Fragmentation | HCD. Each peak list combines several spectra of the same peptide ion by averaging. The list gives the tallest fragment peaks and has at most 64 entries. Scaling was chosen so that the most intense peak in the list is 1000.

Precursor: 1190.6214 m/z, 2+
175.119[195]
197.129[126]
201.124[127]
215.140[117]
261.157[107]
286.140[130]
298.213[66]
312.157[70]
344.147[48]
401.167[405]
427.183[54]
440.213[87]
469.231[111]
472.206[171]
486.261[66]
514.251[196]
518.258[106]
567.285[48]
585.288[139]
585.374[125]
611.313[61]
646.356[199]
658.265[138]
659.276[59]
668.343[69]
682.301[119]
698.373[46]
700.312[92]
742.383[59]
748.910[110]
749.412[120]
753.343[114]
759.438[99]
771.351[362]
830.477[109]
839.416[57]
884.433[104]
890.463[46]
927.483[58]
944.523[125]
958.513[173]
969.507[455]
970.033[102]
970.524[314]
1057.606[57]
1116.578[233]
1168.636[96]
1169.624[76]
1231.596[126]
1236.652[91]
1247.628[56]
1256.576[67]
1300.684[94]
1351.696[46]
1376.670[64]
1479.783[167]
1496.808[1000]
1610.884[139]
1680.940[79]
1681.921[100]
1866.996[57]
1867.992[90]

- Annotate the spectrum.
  {"261.157": "y2", "518.258": "y4", "646.356": "y5", "759.438": "y6", "830.477": "y7", "944.523": "y8", "1057.606": "y9", "1300.684": "y11", "1496.808": "y13", "748.910": "y13(2+)", "1680.940": "y15", "1866.996": "y17", "286.140": "b3", "401.167": "b4", "514.251": "b5", "585.288": "b6", "700.312": "b7", "771.351": "b8", "884.433": "b9", "927.483": "y8-NH3", "1168.636": "y10-NH3", "1479.783": "y13-NH3", "567.285": "b6-H2O", "682.301": "b7-H2O", "753.343": "b8-H2O", "486.261": "a5", "197.129": "PV internal", "312.157": "PVD internal", "344.147": "DID internal", "440.213": "PVDQ internal", "749.412": "y13(2+) M+1", "1169.624": "y10-NH3 M+1", "1681.921": "y15 M+1", "1867.992": "y17 M+1"}

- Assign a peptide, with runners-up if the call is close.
  GDIDIADALPVDQLNALKQENK (prob. 99%)

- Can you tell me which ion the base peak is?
  m/z 1496.808 is identified as y13, representing the last 13 residues (PVDQLNALKQENK), charge 1+.

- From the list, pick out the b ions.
  b3, b4, b5, b6, b7, b8 and b9.